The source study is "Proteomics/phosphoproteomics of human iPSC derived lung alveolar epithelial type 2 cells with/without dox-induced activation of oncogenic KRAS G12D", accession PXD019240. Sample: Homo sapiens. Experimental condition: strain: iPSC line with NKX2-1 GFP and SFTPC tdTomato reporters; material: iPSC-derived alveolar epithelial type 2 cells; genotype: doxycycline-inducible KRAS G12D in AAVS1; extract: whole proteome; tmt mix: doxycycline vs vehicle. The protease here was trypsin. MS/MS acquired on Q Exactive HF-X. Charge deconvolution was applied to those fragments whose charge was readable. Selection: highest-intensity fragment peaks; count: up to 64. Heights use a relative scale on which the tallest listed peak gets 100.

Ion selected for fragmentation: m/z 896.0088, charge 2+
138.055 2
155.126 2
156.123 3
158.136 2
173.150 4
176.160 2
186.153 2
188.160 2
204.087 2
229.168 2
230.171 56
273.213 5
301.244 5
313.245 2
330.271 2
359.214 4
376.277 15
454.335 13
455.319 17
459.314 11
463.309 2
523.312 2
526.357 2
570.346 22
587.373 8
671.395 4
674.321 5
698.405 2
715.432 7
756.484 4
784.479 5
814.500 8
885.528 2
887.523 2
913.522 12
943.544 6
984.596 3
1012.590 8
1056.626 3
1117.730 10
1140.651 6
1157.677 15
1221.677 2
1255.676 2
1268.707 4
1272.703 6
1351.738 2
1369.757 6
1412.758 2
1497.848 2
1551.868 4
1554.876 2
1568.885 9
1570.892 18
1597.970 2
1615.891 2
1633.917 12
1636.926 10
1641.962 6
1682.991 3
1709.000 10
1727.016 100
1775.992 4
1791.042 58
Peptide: K[+229.1629]PDTIEVQQM[+15.9949]K[+229.1629], probability 0.90
Modifications: a TMT 6/10/11-plex tag on K1, oxidation on M10 and a TMT 6/10/11-plex tag on K11 | Mass error: +0.9 ppm | Intensity explained: 42% | Cleavages seen: 9 of 10 | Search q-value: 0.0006 | Measured neutral mass: 1790.003 Da
Assignments: 376.277 y1 +K[+229.1629] | 523.312 y2 +M[+15.9949] | 1221.677 y8 | 455.319 b2 +K[+229.1629]P | 570.346 b3 +D | 671.395 b4 +T | 784.479 b5 +I | 913.522 b6 +E | 1012.590 b7 +V | 1140.651 b8 +Q | 1268.707 b9 +Q | 459.314 y2-CH4SO | 587.373 y3-CH4SO | 715.432 y4-CH4SO | 814.500 y5-CH4SO | 943.544 y6-CH4SO | 1056.626 y7-CH4SO | 1157.677 y8-CH4SO | 1272.703 y9-CH4SO | 1369.757 y10-CH4SO | 1351.738 b10-CH4SO | 330.271 a1 | 756.484 a5 | 885.528 a6 | 984.596 a7 | 230.171 tag ion